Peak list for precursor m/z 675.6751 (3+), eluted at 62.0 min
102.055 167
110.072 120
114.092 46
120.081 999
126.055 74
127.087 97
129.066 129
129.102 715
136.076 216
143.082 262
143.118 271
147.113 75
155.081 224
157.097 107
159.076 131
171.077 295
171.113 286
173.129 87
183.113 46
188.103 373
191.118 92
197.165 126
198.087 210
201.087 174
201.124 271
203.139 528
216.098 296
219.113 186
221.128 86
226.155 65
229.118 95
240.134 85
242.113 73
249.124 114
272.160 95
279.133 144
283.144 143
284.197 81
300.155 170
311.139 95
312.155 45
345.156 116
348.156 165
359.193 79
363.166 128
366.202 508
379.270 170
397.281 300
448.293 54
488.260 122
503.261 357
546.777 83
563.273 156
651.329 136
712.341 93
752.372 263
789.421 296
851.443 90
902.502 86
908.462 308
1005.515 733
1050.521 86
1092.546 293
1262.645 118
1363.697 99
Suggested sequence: NTFAEVTGLSPGVTYH(cam)FK
Posterior probability: 75%
Precursor neutral mass: 2024.003 Da
Peaks accounted for: 102.06 (imm(E)) | 110.07 (imm(H)) | 120.08 (imm(F)) | 127.09 (internal-PG-CO) | 129.10 (y1-H2O+) | 136.08 (imm(Y)) | 143.12 (internal-GL-CO) | 147.11 (y1+) | 155.08 (internal-PG) | 157.10 (internal-GV) | 159.08 (internal-TG) | 171.11 (internal-GL) | 173.13 (internal-VT-CO) | 183.11 (internal-VT-H2O) | 188.10 (a2+) | 191.12 (internal-FA-CO) | 198.09 (b2-H2O+) | 201.09 (internal-AE) | 201.12 (internal-VT) | 216.10 (b2+) | 219.11 (internal-FA) | 221.13 (internal-TF-CO) | 229.12 (internal-EV) | 242.11 (internal-SPG) | 249.12 (internal-TF) | 272.16 (internal-TGL) | 300.16 (internal-AEV) | 345.16 (b3-H2O+) | 348.16 (internal-FAE) | 359.19 (internal-TGLS) | 363.17 (b3+) | 488.26 (y3+) | 503.26 (y8++) | 546.78 (y9++) | 651.33 (y4+) | 712.34 (internal-PGVTYH(cam)) | 752.37 (y5+) | 851.44 (y6+) | 908.46 (y7+) | 1005.52 (y8+) | 1092.55 (y9+) | 1262.65 (y11+) | 1363.70 (y12+)

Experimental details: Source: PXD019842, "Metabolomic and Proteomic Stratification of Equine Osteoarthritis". Material from Equus caballus was analysed. The sample: material: synovial fluid; extract: ProteoMiner depleted. The protease used was trypsin. MS/MS acquired on Q Exactive.